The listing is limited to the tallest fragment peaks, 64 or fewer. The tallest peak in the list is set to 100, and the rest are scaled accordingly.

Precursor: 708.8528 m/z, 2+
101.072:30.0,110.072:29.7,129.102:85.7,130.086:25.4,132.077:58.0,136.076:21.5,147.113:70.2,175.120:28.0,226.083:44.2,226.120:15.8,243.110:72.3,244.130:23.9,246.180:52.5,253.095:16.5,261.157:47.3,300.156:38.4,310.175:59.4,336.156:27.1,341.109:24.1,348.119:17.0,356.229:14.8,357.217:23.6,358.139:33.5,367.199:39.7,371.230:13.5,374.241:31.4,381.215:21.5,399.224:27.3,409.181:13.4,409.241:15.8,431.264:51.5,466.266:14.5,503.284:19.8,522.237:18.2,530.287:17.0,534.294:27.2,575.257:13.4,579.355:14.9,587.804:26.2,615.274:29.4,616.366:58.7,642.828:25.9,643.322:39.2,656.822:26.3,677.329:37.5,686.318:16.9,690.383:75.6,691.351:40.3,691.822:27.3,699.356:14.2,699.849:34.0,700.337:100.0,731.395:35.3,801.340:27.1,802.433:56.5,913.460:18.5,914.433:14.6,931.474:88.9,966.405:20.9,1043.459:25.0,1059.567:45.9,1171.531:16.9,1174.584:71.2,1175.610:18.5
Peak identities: 147.113 y1 | 246.180 y2 | 374.241 y3 | 503.284 y4 | 616.366 y5 | 731.395 y6 | 802.433 y7 | 931.474 y8 | 1059.567 y9 | 530.287 y9^2 | 1174.584 y10 | 587.804 y10^2 | 243.110 b2 | 358.139 b3 | 615.274 b5 | 686.318 b6 | 801.340 b7 | 914.433 b8 | 1043.459 b9 | 522.237 b9^2 | 1171.531 b10 | 129.102 y1-H2O | 130.086 y1-NH3 | 356.229 y3-H2O | 357.217 y3-NH3 | 913.460 y8-H2O | 642.828 y11-H2O^2 | 643.322 y11-NH3^2 | 226.083 b2-NH3 | 341.109 b3-NH3 | 699.849 parent-H2O^2 | 700.337 parent-NH3^2 | 244.130 DK internal | 300.156 ADL internal | 101.072 imm(Q)
Likeliest peptide: NQDKEADLEQVK (confidence 99%)
PTMs: none
Chemical formula: C58H97N17O24
Calculated monoisotopic mass: 1415.6892 Da
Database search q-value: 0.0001
Source protein: MAT1 centre domain-containing protein (AXG93_4448s1000, A0A176VFG2)
Location: 96-107
Organism: Marchantia polymorpha
Precursor neutral mass: 1415.691 Da

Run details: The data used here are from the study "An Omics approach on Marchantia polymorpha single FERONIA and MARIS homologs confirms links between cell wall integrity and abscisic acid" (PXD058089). The analysed material came from Marchantia polymorpha. Sample details: run type: fraction series; material: thallus with rhizoids; pooled conditions: Tak-1, Tak-2, Mpfer-1, Mpmri-1; extract: strong cation exchange fractionation; fraction: SCX fraction 5. The sample was digested using trypsin. Which instrument and fragmentation? Q Exactive Plus and HCD.